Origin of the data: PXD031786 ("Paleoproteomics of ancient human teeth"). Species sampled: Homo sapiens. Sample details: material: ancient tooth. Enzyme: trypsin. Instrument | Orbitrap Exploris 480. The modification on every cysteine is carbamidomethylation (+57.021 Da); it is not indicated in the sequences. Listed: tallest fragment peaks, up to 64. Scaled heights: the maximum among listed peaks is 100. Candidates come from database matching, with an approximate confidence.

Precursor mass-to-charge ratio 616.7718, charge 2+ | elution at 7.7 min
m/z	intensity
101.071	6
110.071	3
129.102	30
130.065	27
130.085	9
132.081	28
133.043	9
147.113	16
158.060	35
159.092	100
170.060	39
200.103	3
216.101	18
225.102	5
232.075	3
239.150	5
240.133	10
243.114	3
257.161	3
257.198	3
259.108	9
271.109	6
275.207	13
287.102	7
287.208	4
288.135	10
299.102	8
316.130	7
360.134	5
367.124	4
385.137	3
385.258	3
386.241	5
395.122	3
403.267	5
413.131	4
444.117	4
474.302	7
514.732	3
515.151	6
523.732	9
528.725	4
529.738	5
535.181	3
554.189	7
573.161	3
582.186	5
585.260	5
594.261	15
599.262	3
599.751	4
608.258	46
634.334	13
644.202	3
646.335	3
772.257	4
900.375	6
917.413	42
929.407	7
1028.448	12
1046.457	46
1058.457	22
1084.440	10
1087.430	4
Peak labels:
147.11: y1
275.21: y2
403.27: y3
474.30: y4
634.33: y5
917.41: y8
1046.46: y9
523.73: y9++
316.13: b2
129.10: y1-H2O
130.09: y1-NH3
257.20: y2-H2O
385.26: y3-H2O
386.24: y3-NH3
1028.45: y9-H2O
514.73: y9-H2O++
582.19: b5-NH3
288.14: a2
608.26: precursor-NH3++
200.10: int AQ
232.08: int CA
257.16: int QK
360.13: int CAQ
413.13: int EN[-17.0265]GE
444.12: int N[-17.0265]GEC
101.07: immonium Q
133.04: immonium C(cam)
159.09: immonium W
Match: WEN[-17.0265]GECAQKK
Est. probability: 70%
Also possible: none in contention
Neutral mass: 1231.529 Da